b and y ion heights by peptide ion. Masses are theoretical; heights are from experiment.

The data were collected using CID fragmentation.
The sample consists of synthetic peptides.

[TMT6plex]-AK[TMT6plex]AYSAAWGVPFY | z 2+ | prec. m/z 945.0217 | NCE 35
682.890 <1000> [b9++]
732.424 <740> [b10++]
1463.841 <500> [b10]
854.485 <230> [b12++]
426.202 <210> [y3]
561.340 <160> [b7++]
654.379 <140> [b8++]
729.502 <140> [b3]
1121.672 <80> [b7]
1307.751 <80> [b8]
780.951 <70> [b11++]
892.566 <70> [b4]
658.465 <60> [b2]
329.150 <50> [y2]
768.372 <40> [y6]
1364.773 <40> [b9]
525.271 <30> [y4]
839.409 <30> [y7]
910.446 <30> [y8]
1050.635 <30> [b6]
301.207 <20> [b1]
582.292 <20> [y5]

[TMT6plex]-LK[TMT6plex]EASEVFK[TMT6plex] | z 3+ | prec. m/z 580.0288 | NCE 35
558.837 <1000> [b6++]
523.344 <420> [y2]
608.371 <410> [b7++]
415.281 <380> [b3++]
376.276 <200> [y1]
494.316 <190> [b5++]
622.413 <190> [y3]
450.800 <160> [b4++]
698.416 <160> [y8++]
681.905 <140> [b8++]
838.487 <110> [y5]
909.524 <100> [y6]
751.455 <90> [y4]
343.254 <60> [b1]
350.760 <60> [b2++]
1038.567 <30> [y7]
1215.735 <30> [b7]
987.624 <20> [b5]
1116.667 <20> [b6]
700.512 <10> [b2]
829.555 <10> [b3]
900.592 <10> [b4]
1362.803 <10> [b8]

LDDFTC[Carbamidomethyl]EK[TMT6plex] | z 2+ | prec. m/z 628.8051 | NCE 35
665.349 <1000> [y3]
766.397 <900> [y4]
376.276 <750> [y1]
505.318 <730> [y2]
881.335 <410> [b7]
344.145 <230> [b3]
592.261 <230> [b5]
514.750 <200> [y6++]
491.214 <170> [b4]
752.292 <170> [b6]
913.465 <140> [y5]
383.702 <90> [y4++]
1028.492 <80> [y6]
457.236 <70> [y5++]
572.263 <50> [y7++]
229.118 <40> [b2]
1143.519 <20> [y7]

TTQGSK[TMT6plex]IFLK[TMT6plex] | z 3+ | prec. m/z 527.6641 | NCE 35
636.428 <1000> [y3]
473.282 <828> [b7++]
489.360 <828> [y2]
546.816 <527> [b8++]
376.276 <473> [y1]
625.915 <430> [y7++]
603.358 <355> [b9++]
749.512 <344> [y4]
689.945 <323> [y8++]
416.740 <280> [b6++]
553.889 <118> [y5++]
597.405 <65> [y6++]
375.260 <54> [y4++]
331.161 <43> [b3]
203.103 <32> [b2]
318.718 <32> [y3++]
475.215 <32> [b5]
388.183 <21> [b4]
740.469 <11> [y9++]
832.473 <11> [b6]

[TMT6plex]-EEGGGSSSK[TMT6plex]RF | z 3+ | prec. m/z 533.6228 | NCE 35
556.307 <1000> [y9++]
620.828 <667> [y10++]
488.255 <533> [b2]
639.341 <533> [b9++]
659.320 <333> [b5]
359.213 <267> [b1]
602.298 <200> [b4]
746.352 <200> [b6]
340.226 <133> [y3++]
427.258 <133> [y5++]
470.774 <133> [y6++]
499.285 <133> [y7++]
322.187 <67> [y2]
545.277 <67> [b3]

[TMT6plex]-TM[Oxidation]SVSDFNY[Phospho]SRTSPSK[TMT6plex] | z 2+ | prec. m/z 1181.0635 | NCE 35
1495.714 <1000> [y10]
866.413 <820> [b6]
560.361 <250> [y3]
1127.524 <250> [b8]
991.573 <140> [y7]
1697.773 <140> [y12]
1013.481 <120> [b7]
1015.958 <110> [y15++]
647.393 <100> [y4]
748.440 <80> [y5]
904.541 <80> [y6]
1610.741 <80> [y11]
664.354 <70> [b4]
751.386 <70> [b5]
565.285 <60> [b3]
1234.603 <60> [y8]
949.913 <50> [b14++]
1348.646 <50> [y9]
1370.554 <50> [b9]
463.308 <40> [y2]
478.253 <40> [b2]
849.390 <40> [y12++]
1801.767 <40> [b13]
1883.874 <40> [y14]
376.276 <30> [y1]
805.874 <30> [y11++]
942.441 <30> [y14++]
993.429 <30> [b15++]
1613.687 <30> [b11]
1796.842 <30> [y13]
617.805 <20> [y8++]
898.924 <20> [y13++]
901.387 <20> [b13++]
1457.586 <20> [b10]
1714.734 <20> [b12]
1985.851 <10> [b15]

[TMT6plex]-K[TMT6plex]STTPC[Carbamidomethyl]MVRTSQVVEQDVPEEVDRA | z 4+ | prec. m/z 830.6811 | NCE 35
802.756 <1000> [b17+++]
815.389 <460> [y7]
721.727 <330> [b15+++]
1203.630 <300> [b17++]
764.413 <200> [b16+++]
968.031 <180> [b13++]
678.713 <170> [b14+++]
1017.566 <170> [b14++]
1082.087 <160> [b15++]
1253.164 <160> [b18++]
645.690 <140> [b13+++]
914.458 <140> [y8]
408.198 <80> [y7++]
918.497 <80> [b12++]
589.294 <70> [y5]
612.667 <60> [b12+++]
954.158 <60> [b21+++]
1029.485 <60> [y9]
438.781 <50> [b4++]
1222.581 <50> [y21++]
718.337 <40> [y6]
806.894 <40> [y14++]
1025.523 <40> [b23+++]
1157.543 <40> [y10]
569.981 <30> [b11+++]
587.428 <30> [b1]
729.695 <30> [y19+++]
742.865 <30> [y13++]
775.508 <30> [b3]
835.778 <30> [b18+++]
1286.586 <30> [y11]
460.251 <20> [y4]
567.323 <20> [b6++]
579.275 <20> [y10++]
632.843 <20> [b7++]
652.992 <20> [y17+++]
674.460 <20> [b2]
686.015 <20> [y18+++]
693.331 <20> [y12++]
760.428 <20> [b9++]
783.039 <20> [y20+++]
854.468 <20> [b11++]
876.555 <20> [b4]
911.143 <20> [b20+++]
973.608 <20> [b5]
987.180 <20> [b22+++]
1028.519 <20> [y18++]
1094.039 <20> [y19++]
1146.116 <20> [b16++]
246.156 <10> [y2]
388.258 <10> [b3++]
457.733 <10> [y8++]
507.288 <10> [b9+++]
643.797 <10> [y11++]
682.378 <10> [b8++]
868.129 <10> [b19+++]
882.755 <10> [y23+++]
911.765 <10> [y24+++]
978.985 <10> [y17++]
1174.054 <10> [y20++]
1273.105 <10> [y22++]

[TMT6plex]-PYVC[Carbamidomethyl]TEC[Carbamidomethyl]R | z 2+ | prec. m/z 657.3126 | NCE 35
979.476 <1000> [b6]
589.355 <580> [b3]
335.150 <520> [y2]
490.286 <400> [b2]
725.271 <340> [y5]
824.339 <310> [y6]
1139.506 <290> [b7]
749.385 <240> [b4]
850.433 <240> [b5]
565.240 <130> [y4]
987.402 <130> [y7]
464.192 <60> [y3]
494.205 <30> [y7++]
283.124 <20> [y4++]
327.223 <20> [b1]
412.673 <20> [y6++]
363.139 <10> [y5++]

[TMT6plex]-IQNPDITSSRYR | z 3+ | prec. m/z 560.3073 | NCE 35
441.743 <1000> [y7++]
797.435 <410> [b5]
752.901 <150> [b11++]
585.356 <110> [b3]
671.370 <70> [b10++]
547.783 <50> [y9++]
471.313 <40> [b2]
668.347 <40> [y5]
769.395 <30> [y6]
175.119 <20> [y1]
334.677 <20> [y5++]
338.182 <20> [y2]
343.254 <20> [b1]
385.201 <20> [y6++]
604.805 <20> [y10++]
882.479 <20> [y7]
581.315 <10> [y4]
910.520 <10> [b6]

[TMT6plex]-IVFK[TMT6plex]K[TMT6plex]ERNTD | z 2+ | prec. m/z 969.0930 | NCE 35
902.574 <1000> [b9++]
852.050 <530> [b8++]
946.649 <440> [b4]
795.029 <410> [b7++]
1432.949 <300> [b6]
797.969 <200> [y9++]
505.237 <190> [y4]
1594.932 <170> [y9]
716.978 <150> [b6++]
1495.863 <140> [y8]
343.254 <130> [b1]
442.323 <120> [b2]
991.537 <120> [y6]
748.435 <110> [y8++]
1348.795 <90> [y7]
1303.907 <80> [b5]
589.391 <60> [b3]
634.279 <60> [y5]
652.457 <40> [b5++]
674.901 <40> [y7++]
496.272 <10> [y6++]

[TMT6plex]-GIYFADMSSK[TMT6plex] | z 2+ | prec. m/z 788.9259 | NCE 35
681.380 <1000> [y4]
896.472 <910> [b6]
1177.576 <400> [y8]
710.407 <380> [b4]
376.276 <340> [y1]
1014.513 <280> [y7]
563.339 <260> [b3]
867.444 <260> [y6]
550.340 <220> [y3]
400.276 <210> [b2]
1201.576 <150> [b9]
1027.512 <130> [b7]
781.445 <110> [b5]
796.407 <110> [y5]
287.192 <100> [b1]
463.308 <80> [y2]
1114.544 <80> [b8]
1290.660 <80> [y9]
645.834 <30> [y9++]
589.292 <20> [y8++]
507.760 <10> [y7++]

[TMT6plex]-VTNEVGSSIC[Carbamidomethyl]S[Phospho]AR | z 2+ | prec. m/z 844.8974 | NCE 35
430.286 <1000> [b2]
673.372 <860> [b4]
772.440 <850> [b5]
773.301 <790> [y6]
829.462 <610> [b6]
917.355 <410> [y8]
916.494 <280> [b7]
1116.610 <270> [b9]
329.239 <260> [b1]
544.329 <260> [b3]
1016.423 <260> [y9]
686.269 <210> [y5]
1360.556 <200> [y12]
1003.526 <190> [b8]
1276.641 <190> [b10]
1514.676 <180> [b12]
246.156 <170> [y2]
630.258 <170> [y11++]
573.185 <130> [y4]
1443.639 <130> [b11]
1259.509 <120> [y11]
860.333 <110> [y7]
413.154 <70> [y3]
1145.466 <70> [y10]
387.154 <30> [y6++]
508.715 <20> [y9++]